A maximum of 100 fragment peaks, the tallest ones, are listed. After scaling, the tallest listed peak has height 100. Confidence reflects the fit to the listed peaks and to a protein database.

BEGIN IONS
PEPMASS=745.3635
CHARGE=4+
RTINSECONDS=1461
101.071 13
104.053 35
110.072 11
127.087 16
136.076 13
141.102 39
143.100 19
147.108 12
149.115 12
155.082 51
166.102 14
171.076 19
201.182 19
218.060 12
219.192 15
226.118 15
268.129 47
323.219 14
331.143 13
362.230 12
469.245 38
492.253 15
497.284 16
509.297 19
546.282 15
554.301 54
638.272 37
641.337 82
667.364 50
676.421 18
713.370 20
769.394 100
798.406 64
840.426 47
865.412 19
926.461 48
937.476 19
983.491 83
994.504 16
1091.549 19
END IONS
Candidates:
#1 [iTRAQ8plex]-GFTGMQGPP[Oxidation]GPP[Oxidation]GPSGEPGPAGASGPAGPR (confidence 25%)
#2 anything else (confidence 75%)
Precursor neutral mass: 2977.425 Da
Assigned peaks:
  497.284 y5
  554.301 y6
  641.337 y7
  769.394 y9
  840.426 y10
  937.476 y11
  469.245 y11²⁺
  994.504 y12
  1091.549 y13
  546.282 y13²⁺
  362.230 b1
  509.297 b2
  667.364 b4
  798.406 b5
  926.461 b6
  983.491 b7
  127.087 internal GP-CO
  155.082 internal GP
  171.076 internal P[Oxidation]G
  226.118 internal GPA
  268.129 internal GPP[Oxidation]
  101.071 immonium Q
  104.053 immonium M

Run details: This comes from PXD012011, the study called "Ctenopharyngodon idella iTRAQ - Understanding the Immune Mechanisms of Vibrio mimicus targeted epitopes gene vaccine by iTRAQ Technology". Source species: Ctenopharyngodon idella. Enzymatic digestion was performed using trypsin. Data were collected on Q Exactive.